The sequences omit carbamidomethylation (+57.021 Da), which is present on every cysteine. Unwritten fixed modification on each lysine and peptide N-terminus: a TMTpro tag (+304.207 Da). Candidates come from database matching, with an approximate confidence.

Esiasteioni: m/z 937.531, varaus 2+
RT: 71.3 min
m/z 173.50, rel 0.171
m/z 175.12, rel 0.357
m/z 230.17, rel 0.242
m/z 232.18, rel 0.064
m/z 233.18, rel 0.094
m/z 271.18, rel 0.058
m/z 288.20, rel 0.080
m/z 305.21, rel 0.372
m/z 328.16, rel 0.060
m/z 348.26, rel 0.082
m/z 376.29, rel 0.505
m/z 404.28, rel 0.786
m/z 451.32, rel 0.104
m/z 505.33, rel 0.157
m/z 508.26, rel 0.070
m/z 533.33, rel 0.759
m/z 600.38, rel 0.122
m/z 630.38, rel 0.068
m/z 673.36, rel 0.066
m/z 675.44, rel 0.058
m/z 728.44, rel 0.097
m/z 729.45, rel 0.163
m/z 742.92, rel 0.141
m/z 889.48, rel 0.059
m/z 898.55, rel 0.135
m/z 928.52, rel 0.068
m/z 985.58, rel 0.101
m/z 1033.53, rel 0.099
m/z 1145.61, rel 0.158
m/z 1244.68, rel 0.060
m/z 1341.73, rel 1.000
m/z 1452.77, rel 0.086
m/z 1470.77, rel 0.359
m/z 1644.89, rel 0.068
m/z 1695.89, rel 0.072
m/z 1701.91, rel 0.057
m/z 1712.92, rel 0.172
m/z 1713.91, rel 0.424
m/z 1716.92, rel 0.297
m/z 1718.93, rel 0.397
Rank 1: VEPVCSGLQAQILR
Assignment confidence: 99%
PTMs: only the fixed ones
Calculated monoisotopic mass: 1873.0416 Da
Matched intensity: 69%
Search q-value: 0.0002
Neutral mass: 1873.047 Da
Order not shown by the fragments: A10-I12
Ions assigned:
175.12,y1
271.18,y2-NH3
288.20,y2
305.21,whole tag
328.16,internal QAQ
376.29,a1
404.28,b1
505.33,a2
533.33,b2
600.38,y5
630.38,b3
728.44,y6
729.45,b4
889.48,b5
898.55,y8
928.52,parent-H2O 2+
985.58,y9
1033.53,b7
1145.61,y10
1244.68,y11
1341.73,y12
1452.77,y13-H2O
1470.77,y13

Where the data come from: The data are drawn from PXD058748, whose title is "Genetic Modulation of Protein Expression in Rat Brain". The analysed material came from Rattus norvegicus. Recorded for this sample: material: whole brain. The enzyme used for digestion was trypsin. The peptide ions were fragmented by HCD; the mass spectrometer was Orbitrap Fusion.